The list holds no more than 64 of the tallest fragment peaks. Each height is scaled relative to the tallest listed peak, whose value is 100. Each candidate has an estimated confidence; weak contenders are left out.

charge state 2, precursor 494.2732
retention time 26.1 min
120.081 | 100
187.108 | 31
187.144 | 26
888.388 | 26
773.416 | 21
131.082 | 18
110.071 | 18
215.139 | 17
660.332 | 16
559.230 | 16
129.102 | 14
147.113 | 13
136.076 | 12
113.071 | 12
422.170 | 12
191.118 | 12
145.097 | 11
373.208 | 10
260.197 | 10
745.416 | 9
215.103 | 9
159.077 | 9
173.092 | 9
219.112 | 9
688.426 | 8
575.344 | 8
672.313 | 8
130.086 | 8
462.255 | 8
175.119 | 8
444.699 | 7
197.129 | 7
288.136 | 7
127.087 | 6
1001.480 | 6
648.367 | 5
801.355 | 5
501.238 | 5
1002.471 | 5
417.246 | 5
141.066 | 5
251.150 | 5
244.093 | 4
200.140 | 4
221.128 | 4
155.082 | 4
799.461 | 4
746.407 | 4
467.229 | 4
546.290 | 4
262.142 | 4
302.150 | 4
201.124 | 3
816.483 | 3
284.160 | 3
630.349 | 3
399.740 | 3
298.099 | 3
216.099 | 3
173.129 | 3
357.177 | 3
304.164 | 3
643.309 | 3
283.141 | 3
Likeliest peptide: ELPSVLSDK
Assignment confidence: fairly confident, 90%
Mass error: +3.5 ppm
Intensity explained: 15%
Bonds covered: 5 of 8
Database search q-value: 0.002
What each peak is:
y1-18: 129.10
y1-17: 130.09
y1: 147.11
a2: 215.14
y2: 262.14
y7^2: 373.21
y4: 462.26
y6-18: 630.35
y6: 648.37
y7: 745.42
Further peaks fit a co-eluting peptide: GTFATLSELHC[Carbamidomethyl]DK [z=3] - b2 159.08, y3 422.17, y4 559.23, y5 672.31, y6 801.36, y7 888.39, y8 1001.48

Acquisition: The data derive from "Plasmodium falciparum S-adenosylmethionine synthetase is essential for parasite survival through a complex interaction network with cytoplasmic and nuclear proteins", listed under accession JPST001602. enzyme=trypsin. Peptide fragmentation: HCD.